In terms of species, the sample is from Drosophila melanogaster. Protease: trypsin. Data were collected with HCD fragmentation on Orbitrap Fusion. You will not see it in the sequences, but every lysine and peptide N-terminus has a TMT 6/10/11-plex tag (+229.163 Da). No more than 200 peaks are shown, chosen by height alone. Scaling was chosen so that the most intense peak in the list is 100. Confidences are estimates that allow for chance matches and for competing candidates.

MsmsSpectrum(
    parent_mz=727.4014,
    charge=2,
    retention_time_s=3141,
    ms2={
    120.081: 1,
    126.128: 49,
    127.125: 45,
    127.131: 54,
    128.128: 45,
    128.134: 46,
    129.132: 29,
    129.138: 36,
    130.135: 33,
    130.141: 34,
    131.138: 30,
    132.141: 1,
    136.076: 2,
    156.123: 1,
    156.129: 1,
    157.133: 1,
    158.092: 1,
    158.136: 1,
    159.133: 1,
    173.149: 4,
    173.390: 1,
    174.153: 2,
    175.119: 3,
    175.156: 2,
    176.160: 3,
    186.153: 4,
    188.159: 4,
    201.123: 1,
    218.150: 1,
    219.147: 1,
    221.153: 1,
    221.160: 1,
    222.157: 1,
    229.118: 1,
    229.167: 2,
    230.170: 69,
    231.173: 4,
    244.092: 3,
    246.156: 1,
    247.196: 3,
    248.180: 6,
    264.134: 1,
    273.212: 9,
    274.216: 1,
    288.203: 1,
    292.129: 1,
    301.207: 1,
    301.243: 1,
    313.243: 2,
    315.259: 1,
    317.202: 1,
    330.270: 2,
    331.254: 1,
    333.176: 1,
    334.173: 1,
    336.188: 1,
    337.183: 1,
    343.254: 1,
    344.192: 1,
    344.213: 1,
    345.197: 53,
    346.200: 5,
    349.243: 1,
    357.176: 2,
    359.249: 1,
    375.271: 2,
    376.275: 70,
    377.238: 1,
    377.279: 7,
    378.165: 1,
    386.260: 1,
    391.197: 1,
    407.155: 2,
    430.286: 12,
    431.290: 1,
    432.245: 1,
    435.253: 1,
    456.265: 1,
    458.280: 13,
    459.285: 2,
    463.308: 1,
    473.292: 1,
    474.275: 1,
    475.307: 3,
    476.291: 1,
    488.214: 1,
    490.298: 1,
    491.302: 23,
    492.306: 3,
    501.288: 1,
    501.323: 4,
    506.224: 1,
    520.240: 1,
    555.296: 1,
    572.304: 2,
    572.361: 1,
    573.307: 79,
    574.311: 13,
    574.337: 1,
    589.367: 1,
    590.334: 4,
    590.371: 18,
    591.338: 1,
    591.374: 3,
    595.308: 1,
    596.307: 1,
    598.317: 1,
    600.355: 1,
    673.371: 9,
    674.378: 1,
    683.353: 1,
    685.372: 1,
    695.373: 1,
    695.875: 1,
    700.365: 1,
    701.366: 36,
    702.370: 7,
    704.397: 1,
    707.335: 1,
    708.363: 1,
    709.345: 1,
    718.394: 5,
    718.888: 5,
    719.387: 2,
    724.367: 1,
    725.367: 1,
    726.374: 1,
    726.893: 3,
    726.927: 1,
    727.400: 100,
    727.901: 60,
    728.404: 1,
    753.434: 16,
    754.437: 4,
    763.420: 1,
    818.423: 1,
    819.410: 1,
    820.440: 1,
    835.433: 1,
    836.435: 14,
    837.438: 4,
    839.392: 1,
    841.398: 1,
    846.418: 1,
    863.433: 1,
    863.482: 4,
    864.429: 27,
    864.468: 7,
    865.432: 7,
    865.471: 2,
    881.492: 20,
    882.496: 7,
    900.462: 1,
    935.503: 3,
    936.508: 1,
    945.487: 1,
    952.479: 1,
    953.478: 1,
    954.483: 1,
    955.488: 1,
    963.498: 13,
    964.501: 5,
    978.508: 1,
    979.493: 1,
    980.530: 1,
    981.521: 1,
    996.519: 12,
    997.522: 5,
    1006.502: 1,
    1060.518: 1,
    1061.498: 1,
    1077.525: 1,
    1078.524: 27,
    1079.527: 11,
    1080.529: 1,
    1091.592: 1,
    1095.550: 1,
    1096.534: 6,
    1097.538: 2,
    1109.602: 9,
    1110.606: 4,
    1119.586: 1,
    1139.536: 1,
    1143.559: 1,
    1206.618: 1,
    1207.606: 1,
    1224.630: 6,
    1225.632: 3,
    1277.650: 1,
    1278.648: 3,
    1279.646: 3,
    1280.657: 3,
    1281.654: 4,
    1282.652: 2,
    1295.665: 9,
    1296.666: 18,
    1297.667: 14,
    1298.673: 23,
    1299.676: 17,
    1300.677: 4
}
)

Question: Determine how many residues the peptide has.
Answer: Length: 8 residues.

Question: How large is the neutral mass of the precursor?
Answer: It is 1452.788 Da, since (m/z − 1.00728) × 2 gives that value.

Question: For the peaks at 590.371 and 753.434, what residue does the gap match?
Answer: For a gap of 163.063, the match is tyrosine (Y), with residue mass 163.063.

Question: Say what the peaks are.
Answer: y1 +K at 376.275, y2 +D at 491.302, y3 +V at 590.371, y4 +Y at 753.434, y5 +Q at 881.492, y6 +D at 996.519, y7 +I at 1109.602, b1 +D at 345.197, b2 +I at 458.280, b3 +D at 573.307, b4 +Q at 701.366, b5 +Y at 864.429, b6 +V at 963.498, b7 +D at 1078.524, y1-NH3 at 359.249, y2-H2O at 473.292, y2-NH3 at 474.275, y3-H2O at 572.361, y5-H2O at 863.482, y5-NH3 at 864.468, y5-H2O(2+) at 432.245, y6-H2O at 978.508, y6-NH3 at 979.493, y7-H2O at 1091.592, b4-H2O at 683.353, b5-H2O at 846.418, b6-H2O at 945.487, b7-H2O at 1060.518, b7-NH3 at 1061.498, a1 at 317.202, a2 at 430.286, a4 at 673.371, a5 at 836.435, a6 at 935.503, precursor-H2O(2+) at 718.394, precursor(2+) at 727.400, int(ID-CO) at 201.123, int(ID) at 229.118, int(DQ) at 244.092, int(QY-CO) at 264.134, int(QY) at 292.129, int(IDQ) at 357.176, int(YVD) at 378.165, int(QYV) at 391.197, int(DQY) at 407.155, int(DQYV) at 506.224, int(IDQY) at 520.240, immonium Y at 136.076, tag ion at 230.170, reporter at 126.128, reporter at 127.125, reporter at 127.131, reporter at 128.128, reporter at 128.134, reporter at 129.132, reporter at 129.138, reporter at 130.135, reporter at 130.141, reporter at 131.138, reporter+i at 132.141, tag ion+i at 231.173, b1+i at 346.200, y1+i at 377.279, a2+i at 431.290, b2+i at 459.285, y2+i at 492.306, b3+i at 574.311, y3+i at 591.374, a4+i at 674.378, b4+i at 702.370, precursor(2+)+i at 727.901, precursor(2+)+2i at 728.404, y4+i at 754.437, a5+i at 837.438, b5+i at 865.432, y5-NH3+i at 865.471, y5+i at 882.496, a6+i at 936.508, b6+i at 964.501, y6+i at 997.522, b7+i at 1079.527, b7+2i at 1080.529, y7+i at 1110.606

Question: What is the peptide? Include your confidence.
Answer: DIDQYVDK (99%)

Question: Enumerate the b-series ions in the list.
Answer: b1, b2, b3, b4, b5, b6 and b7.